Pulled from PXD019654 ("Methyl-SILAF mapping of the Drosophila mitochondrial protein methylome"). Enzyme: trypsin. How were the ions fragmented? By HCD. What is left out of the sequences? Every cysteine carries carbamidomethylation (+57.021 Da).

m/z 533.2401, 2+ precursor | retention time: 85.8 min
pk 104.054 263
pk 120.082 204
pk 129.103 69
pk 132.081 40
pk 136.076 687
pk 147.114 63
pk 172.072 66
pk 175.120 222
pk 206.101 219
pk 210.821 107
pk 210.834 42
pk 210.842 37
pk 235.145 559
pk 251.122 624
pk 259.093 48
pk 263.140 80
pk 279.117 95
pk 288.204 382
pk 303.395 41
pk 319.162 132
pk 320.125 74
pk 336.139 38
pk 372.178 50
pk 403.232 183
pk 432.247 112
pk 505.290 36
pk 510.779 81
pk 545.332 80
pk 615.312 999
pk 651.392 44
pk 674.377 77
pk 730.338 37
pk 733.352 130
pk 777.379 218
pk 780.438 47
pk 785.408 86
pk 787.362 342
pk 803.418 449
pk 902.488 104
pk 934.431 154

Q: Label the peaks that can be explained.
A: 175.12 y1 +R, 403.23 y3 +LD, 615.31 y5 +PD, 730.34 y6 +D, 787.36 y7 +G, 934.43 y8 +F, 279.12 b2 +MF, 336.14 b3 +G, 251.12 a2, 320.13 int. FGD, 104.05 M immonium, 120.08 F immonium

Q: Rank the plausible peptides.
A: MFGDPDLDR [0.98]
Likely interfering peptide: YVEELLGDK (2+), giving 147.11 y1, 263.14 b2, 319.16 y3, 432.25 y4, 545.33 y5, 674.38 y6, 803.42 y7, 902.49 y8